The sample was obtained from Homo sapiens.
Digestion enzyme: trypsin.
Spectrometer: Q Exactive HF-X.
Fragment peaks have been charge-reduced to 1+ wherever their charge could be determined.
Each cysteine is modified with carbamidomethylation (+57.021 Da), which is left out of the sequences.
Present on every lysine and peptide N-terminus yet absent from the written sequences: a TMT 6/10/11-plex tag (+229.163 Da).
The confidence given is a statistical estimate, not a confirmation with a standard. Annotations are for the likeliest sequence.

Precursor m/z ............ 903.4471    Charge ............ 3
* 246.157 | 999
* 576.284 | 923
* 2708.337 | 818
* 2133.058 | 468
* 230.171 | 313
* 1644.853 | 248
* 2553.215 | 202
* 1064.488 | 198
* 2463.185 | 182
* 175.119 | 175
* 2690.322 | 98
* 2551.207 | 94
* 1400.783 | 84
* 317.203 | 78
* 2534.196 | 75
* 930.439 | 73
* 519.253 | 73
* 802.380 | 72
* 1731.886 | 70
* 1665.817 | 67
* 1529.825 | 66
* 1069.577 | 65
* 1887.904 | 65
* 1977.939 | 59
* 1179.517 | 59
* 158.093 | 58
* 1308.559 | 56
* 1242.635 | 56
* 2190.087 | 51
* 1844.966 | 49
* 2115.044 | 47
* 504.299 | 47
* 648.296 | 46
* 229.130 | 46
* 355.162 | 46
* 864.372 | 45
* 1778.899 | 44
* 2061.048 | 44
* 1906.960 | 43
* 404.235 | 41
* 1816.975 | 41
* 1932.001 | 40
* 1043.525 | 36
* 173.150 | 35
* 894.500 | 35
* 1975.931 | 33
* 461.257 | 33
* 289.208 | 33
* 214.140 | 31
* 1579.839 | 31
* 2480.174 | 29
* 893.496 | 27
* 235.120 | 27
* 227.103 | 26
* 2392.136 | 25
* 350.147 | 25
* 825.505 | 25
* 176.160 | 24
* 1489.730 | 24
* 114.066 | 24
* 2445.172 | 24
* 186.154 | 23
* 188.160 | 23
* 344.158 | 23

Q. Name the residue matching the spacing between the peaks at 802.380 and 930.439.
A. The spacing of 128.059 matches glutamine (Q), whose residue mass is 128.059.

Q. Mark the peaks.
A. y1-NH3 158.093, y1 175.119, int. PE 227.103, y2-NH3 229.130, tag ion 230.171, y2 246.157, a1 289.208, b1 317.203, y3-NH3 344.158, int. PEQ 355.162, b2 404.235, b3 461.257, y5 519.253, b4 576.284, y6 648.296, b6 802.380, int. PEQIK 825.505, y8 864.372, b7 930.439, b8 1043.525, y10 1064.488, y11 1179.517, y12 1308.559, b9 1400.783, b10 1529.825, b11 1644.853, y13 1665.817, b12 1731.886, y14 1778.899, a13 1816.975, b13 1844.966, y15 1906.960, b14 1932.001, b15 2061.048, y17-H2O 2115.044, y17 2133.058, b16 2190.087, y20 2392.136, b19-H2O 2445.172, b19 2463.185, parent 2708.337

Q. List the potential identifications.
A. SSGDPEQIKEDSLSEESADAR
Match probability: 99%